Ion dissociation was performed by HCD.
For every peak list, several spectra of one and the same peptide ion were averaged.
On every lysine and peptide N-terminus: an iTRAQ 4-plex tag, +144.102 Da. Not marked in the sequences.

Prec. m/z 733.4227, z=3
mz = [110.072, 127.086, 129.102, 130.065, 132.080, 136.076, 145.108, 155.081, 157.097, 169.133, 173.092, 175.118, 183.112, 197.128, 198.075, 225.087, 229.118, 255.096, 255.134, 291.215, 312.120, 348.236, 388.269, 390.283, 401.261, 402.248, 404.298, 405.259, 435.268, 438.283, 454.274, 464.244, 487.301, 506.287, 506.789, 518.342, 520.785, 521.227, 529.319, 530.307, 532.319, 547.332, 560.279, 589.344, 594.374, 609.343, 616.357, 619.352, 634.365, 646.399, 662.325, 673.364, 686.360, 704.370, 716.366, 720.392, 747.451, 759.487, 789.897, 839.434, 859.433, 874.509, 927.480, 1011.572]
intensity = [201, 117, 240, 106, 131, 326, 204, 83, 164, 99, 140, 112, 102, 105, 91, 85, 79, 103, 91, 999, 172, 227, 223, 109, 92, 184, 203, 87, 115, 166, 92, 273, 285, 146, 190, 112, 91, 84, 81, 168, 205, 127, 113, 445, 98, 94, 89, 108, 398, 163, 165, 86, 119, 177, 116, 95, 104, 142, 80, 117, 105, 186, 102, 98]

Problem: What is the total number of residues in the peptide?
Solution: The peptide is 16 residues long.

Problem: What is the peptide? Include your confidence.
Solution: TLQFIQQLAHDLVQQK
Estimated confidence: very strong

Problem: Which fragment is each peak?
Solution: 110.072 imm. H | 145.108 cleaved tag | 291.215 y1 | 401.261 y2-H2O | 402.248 y2-NH3 | 487.301 b3 | 506.287 y7 2+ | 529.319 y3-H2O | 530.307 y3-NH3 | 547.332 y3 | 589.344 y9-H2O 2+ | 616.357 b4-H2O | 634.365 b4 | 646.399 y4 | 720.392 b11 2+ | 747.451 b5 | 759.487 y5 | 874.509 y6 | 1011.572 y7

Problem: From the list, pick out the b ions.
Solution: b3, b4, b5 and b11.